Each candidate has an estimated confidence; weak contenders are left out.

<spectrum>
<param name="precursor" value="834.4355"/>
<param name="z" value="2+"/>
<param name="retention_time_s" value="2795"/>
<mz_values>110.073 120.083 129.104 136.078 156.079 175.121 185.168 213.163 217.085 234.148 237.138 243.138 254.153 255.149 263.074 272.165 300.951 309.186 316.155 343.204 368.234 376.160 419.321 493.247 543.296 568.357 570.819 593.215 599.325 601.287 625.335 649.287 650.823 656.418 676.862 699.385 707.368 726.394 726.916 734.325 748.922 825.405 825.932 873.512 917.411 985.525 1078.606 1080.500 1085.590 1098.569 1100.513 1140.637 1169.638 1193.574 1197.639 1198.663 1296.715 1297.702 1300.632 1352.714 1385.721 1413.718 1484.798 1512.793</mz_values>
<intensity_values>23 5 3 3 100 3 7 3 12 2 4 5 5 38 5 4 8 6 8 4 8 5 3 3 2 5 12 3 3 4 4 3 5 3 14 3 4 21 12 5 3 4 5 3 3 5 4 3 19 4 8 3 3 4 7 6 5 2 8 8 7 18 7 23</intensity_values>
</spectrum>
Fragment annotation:
* 234.148 = y2
* 625.335 = y10 2+
* 129.104 = a2
* 825.405 = prec-H2O 2+
* 120.083 = Imm-F
* 136.078 = Imm-Y
What it could be:
1) VGFDPQKYIEEQSK	60%
2) another sequence or form	40%
Precursor neutral mass: 1666.856 Da

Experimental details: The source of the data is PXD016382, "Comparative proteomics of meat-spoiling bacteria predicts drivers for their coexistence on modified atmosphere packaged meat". The sample: material: bacterial cells; medium: meat simulation medium; time: exponential growth phase. Proteins were cut into peptides with trypsin. Tandem mass spectra were obtained on Q Exactive HF-X by means of HCD fragmentation.